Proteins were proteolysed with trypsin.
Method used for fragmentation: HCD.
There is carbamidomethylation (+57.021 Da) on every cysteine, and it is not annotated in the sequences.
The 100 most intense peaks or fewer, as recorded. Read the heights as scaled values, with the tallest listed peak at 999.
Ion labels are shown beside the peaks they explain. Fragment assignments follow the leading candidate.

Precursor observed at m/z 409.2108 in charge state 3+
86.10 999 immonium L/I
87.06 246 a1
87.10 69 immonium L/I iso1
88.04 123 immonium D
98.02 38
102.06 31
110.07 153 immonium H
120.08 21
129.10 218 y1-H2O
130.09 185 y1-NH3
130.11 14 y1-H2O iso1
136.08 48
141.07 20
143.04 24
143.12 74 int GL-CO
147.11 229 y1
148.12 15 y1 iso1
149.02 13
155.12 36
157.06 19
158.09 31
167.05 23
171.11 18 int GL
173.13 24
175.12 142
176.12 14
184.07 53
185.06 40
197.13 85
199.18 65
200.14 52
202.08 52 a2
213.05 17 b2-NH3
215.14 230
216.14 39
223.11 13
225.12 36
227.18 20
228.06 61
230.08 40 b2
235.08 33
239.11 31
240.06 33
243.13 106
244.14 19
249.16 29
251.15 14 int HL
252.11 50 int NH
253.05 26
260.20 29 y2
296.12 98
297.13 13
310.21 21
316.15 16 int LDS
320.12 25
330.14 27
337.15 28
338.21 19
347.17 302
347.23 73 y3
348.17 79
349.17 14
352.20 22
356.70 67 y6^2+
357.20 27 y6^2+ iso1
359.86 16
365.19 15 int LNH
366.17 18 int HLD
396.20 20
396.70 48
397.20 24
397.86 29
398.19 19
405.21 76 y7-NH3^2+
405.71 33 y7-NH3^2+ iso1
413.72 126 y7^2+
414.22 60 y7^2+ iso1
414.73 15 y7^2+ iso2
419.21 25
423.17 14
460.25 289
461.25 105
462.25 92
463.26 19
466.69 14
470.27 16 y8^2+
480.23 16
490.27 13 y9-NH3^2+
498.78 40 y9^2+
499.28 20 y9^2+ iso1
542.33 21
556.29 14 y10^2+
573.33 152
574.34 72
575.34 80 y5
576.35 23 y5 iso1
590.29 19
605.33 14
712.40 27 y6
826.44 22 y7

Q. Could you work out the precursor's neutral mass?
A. 1224.611 Da, from (m/z − 1.00728) × 3.

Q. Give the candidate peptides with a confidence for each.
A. NDGLNHLDSLK (99%)

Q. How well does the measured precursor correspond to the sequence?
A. The calculated m/z comes out at 409.2106, for an error of +0.6 ppm.